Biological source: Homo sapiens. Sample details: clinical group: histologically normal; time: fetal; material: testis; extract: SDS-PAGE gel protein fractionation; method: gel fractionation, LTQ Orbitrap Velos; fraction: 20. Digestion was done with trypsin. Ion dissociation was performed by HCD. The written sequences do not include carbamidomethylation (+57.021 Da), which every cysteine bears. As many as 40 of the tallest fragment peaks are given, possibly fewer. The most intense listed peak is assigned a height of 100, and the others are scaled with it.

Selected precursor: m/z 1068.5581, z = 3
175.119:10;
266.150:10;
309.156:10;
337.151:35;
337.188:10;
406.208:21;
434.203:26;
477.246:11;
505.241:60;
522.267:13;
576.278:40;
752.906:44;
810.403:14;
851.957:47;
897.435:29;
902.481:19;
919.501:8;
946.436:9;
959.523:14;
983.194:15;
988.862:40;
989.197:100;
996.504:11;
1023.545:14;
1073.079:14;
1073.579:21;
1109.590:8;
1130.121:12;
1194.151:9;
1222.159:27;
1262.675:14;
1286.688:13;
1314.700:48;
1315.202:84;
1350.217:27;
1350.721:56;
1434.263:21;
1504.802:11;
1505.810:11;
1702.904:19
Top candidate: [-17.0265]-QGAPPAAGQGGALVELTPTPGGLALVSPYHTHR - almost certain
PTMs: cyclisation to pyroglutamate on the N-terminus
Formula: C143H223N41O43
Precursor mass error: +0.0 ppm
Explained intensity: 91%
Organism: Homo sapiens
Stretches of unproven order: Q1-A3, G8-Q9, G10-A12, E15-L16, P18-T19, P20-G21, G22-A24, P28-H32
Identified fragments:
y1 175.119
int. APP 266.150
a4 309.156
b4 337.151
int. APPA 337.188
a5 406.208
b5 434.203
a6 477.246
b6 505.241
int. PPAAGQ 522.267
b7 576.278
y14^2 752.906
y6 810.403
y16^2 851.957
y7 897.435
y17^2 902.481
b12 946.436
y30^3 988.862
y30^3 13C 989.197
y8 996.504
y19^2 1023.545
y20^2 1073.079
y20^2 13C 1073.579
y9 1109.590
y24^2 1222.159
y26^2 1314.700
y26^2 13C 1315.202
y27^2 1350.217
y12 1350.721
y29^2 1434.263
y14 1504.802
y14 13C 1505.810
y16 1702.904